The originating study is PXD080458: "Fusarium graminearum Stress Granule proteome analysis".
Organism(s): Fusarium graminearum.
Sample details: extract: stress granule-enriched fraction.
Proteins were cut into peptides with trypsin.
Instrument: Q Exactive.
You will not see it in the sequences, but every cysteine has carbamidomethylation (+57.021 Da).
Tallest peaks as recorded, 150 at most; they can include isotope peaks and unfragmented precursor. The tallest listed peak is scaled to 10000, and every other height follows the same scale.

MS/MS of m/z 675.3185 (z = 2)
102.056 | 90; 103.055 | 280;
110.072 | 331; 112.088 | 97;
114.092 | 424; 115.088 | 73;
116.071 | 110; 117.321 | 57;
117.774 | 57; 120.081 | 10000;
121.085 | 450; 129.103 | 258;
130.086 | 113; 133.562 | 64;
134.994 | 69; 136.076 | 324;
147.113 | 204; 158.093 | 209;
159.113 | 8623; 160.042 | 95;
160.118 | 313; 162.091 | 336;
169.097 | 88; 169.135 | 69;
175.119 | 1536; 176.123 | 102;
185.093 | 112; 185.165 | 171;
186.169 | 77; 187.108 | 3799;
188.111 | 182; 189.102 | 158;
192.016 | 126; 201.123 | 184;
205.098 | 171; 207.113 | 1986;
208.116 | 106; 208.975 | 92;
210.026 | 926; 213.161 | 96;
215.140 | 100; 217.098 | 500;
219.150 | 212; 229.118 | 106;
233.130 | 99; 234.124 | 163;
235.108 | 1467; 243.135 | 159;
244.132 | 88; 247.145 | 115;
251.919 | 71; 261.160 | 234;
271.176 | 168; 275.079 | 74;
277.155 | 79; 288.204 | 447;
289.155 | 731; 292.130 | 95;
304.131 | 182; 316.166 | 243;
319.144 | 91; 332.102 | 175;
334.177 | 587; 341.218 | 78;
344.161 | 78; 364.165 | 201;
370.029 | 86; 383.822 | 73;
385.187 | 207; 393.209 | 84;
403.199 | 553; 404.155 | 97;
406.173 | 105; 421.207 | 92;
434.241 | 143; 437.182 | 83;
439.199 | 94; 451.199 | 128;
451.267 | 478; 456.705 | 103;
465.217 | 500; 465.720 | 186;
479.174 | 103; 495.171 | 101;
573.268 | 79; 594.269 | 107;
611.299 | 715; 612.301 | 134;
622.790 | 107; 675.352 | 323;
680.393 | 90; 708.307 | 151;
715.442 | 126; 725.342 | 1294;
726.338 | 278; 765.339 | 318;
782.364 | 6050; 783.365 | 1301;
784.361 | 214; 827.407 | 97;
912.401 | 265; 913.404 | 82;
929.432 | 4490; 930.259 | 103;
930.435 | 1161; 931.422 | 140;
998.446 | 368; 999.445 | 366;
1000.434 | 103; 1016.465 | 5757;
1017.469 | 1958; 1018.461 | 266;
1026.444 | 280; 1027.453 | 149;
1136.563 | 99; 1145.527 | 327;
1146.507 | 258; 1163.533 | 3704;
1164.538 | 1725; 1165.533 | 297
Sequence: SVFSFGNCYLR
Estimated probability: 0.99
PTMs: only the fixed ones
Share of listed intensity explained: 87%
Cleavages seen: 9 of 10
Measured neutral mass: 1348.622 Da
Residues whose order the peaks leave open: S1-V2
Fragment ions:
immonium R-NH3	112.088
immonium F	120.081
immonium F M+1	121.085
immonium Y	136.076
y1-NH3	158.093
a2	159.113
a2 M+1	160.118
b2-H2O	169.097
y1	175.119
y1 M+1	176.123
b2	187.108
b2 M+1	188.111
internal FG	205.098
internal FS-CO	207.113
internal FS-CO M+1	208.116
internal FS-H2O	217.098
internal VF-CO	219.150
internal FS	235.108
internal VF	247.145
y2-NH3	271.176
internal NC	275.079
internal YL	277.155
y2	288.204
internal SFG	292.130
b3-H2O	316.166
internal FGN	319.144
internal GNC	332.102
b3	334.177
b4-H2O	403.199
internal SFGN	406.173
b4	421.207
y3-NH3	434.241
internal FSFG	439.199
y3	451.267
y7-NH3²⁺	456.705
y7²⁺	465.217
y7²⁺ M+1	465.720
internal FGNC	479.174
internal GNCY	495.171
y9-H2O²⁺	573.268
y4-NH3	594.269
y4	611.299
y4 M+1	612.301
y5	725.342
y6-NH3	765.339
y6	782.364
y6 M+1	783.365
y6 M+2	784.361
y7-NH3	912.401
y7-NH3 M+1	913.404
y7	929.432
y7 M+1	930.435
y8-H2O	998.446
y8-H2O M+1	999.445
y8	1016.465
y8 M+1	1017.469
y9-H2O	1145.527
y9-NH3	1146.507
y9	1163.533
y9 M+1	1164.538
y9 M+2	1165.533